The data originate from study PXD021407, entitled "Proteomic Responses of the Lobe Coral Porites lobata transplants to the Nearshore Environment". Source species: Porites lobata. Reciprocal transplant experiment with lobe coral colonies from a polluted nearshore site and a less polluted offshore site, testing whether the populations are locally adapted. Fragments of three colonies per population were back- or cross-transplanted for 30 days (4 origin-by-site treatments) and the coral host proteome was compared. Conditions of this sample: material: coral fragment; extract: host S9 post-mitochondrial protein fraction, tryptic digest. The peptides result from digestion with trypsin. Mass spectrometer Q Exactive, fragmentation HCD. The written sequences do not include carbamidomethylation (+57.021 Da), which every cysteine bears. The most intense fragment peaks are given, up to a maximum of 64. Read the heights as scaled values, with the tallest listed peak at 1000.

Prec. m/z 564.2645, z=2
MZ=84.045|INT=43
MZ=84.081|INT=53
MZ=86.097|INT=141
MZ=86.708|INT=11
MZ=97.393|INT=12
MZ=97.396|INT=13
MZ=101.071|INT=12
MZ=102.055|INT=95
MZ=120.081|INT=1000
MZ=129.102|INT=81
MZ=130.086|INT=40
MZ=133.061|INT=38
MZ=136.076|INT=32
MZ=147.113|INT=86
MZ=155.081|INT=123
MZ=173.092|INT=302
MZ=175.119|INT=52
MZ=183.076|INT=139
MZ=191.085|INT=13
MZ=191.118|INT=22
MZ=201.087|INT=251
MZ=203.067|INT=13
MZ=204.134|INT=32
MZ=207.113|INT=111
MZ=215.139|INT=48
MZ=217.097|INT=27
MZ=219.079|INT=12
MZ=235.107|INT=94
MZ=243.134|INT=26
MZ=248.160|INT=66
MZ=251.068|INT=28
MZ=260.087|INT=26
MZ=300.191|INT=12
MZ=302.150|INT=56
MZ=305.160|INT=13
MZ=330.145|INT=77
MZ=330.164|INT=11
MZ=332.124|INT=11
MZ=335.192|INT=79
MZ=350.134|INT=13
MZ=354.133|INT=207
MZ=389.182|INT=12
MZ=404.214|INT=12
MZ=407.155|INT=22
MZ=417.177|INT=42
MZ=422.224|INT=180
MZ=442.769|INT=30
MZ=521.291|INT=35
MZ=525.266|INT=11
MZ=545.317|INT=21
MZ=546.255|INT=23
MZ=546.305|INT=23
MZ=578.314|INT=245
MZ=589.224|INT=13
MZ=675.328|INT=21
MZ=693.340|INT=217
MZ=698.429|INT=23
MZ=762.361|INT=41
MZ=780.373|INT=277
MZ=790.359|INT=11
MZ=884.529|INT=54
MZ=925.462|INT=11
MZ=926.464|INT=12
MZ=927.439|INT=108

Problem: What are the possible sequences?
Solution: EAFSDGVSSTK
Estimated probability: 99%

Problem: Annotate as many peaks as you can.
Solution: 120.08 F immonium, 173.09 a2+, 780.37 y8+, 201.09 b2+, 578.31 y6+, 693.34 y7+, 422.22 y4+, 183.08 b2-H2O+, 207.11 internal FS-CO, 927.44 y9+, 102.06 a1+, 235.11 internal FS, 147.11 y1+, 129.10 y1-H2O+, 335.19 y3+, 330.15 b3-H2O+, 248.16 y2+, 84.08 K-NH3 immonium, 84.05 E-H2O immonium, 417.18 b4-H2O+, 762.36 y8-H2O+, 130.09 y1-NH3+, 521.29 y5+, 217.10 internal FS-H2O, 260.09 internal SDG, 407.16 internal FSDG, 675.33 y7-H2O+, 203.07 internal SD, 589.22 b6-H2O+, 350.13 internal FSD, 404.21 y4-H2O+, 332.12 internal FSD-H2O

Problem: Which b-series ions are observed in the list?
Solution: b2.

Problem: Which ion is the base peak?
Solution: That's F immonium at m/z 120.081, in other words the immonium ion of phenylalanine.